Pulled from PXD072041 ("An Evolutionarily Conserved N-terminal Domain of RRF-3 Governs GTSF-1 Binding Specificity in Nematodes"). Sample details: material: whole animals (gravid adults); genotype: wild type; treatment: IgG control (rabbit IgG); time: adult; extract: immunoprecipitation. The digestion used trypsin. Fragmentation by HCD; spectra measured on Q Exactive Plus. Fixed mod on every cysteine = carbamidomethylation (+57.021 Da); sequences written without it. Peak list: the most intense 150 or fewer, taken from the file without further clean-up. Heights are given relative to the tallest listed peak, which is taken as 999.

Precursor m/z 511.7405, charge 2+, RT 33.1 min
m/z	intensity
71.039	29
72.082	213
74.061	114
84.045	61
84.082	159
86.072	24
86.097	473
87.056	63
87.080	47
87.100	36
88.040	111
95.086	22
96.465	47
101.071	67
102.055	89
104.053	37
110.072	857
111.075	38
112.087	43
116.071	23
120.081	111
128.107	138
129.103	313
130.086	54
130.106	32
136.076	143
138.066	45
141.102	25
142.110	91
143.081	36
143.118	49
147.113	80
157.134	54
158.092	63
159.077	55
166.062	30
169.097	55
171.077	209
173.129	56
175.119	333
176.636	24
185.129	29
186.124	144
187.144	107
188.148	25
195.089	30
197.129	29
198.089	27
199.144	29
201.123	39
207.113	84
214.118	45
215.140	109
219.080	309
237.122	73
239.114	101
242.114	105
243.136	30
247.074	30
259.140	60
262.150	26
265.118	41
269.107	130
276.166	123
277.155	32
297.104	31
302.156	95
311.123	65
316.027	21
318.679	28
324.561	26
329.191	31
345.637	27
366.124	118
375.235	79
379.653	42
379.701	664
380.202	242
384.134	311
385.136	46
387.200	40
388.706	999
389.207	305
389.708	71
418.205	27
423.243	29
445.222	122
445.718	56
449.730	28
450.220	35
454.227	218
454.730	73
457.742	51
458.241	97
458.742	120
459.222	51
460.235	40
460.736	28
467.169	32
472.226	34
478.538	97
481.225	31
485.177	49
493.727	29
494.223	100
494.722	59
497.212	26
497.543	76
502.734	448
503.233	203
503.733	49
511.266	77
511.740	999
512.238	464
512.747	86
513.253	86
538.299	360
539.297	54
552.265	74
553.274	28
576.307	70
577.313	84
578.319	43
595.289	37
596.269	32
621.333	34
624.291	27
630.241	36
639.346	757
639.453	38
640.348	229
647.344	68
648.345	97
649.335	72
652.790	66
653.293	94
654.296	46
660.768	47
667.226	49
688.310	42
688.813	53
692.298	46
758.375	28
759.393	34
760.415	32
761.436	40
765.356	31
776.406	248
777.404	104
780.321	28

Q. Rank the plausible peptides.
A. DMHTYVTR
Probability correct: 99%

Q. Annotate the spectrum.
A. y1 (175.119) | y2 (276.166) | y3 (375.235) | y4 (538.299) | y5 (639.346) | y6 (776.406) | y6++ (388.706) | y7++ (454.227) | b2 (247.074) | b3 (384.134) | b4 (485.177) | y1-NH3 (158.092) | y2-NH3 (259.140) | y5-H2O (621.333) | y6-H2O++ (379.701) | y7-H2O++ (445.222) | b3-H2O (366.124) | b4-H2O (467.169) | b5-H2O (630.241) | a1 (88.040) | a2 (219.080) | prec-H2O++ (502.734) | prec++ (511.740) | internal VT-CO (173.129) | internal VT (201.123) | internal TY-CO (237.122) | internal HT (239.114) | internal TY (265.118) | internal MH (269.107) | immonium V (72.082) | immonium T (74.061) | immonium M (104.053) | immonium H (110.072) | immonium R-NH3 (112.087) | immonium Y (136.076) | immonium H M+1 (111.075) | y6-H2O++ M+1 (380.202) | b3 M+1 (385.136) | y6++ M+1 (389.207) | y6++ M+2 (389.708) | y7++ M+1 (454.730) | prec-H2O++ M+1 (503.233) | prec-H2O++ M+2 (503.733) | prec++ M+1 (512.238) | y4 M+1 (539.297) | y5 M+1 (640.348) | y6 M+1 (777.404)

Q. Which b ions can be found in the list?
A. b2, b3 and b4.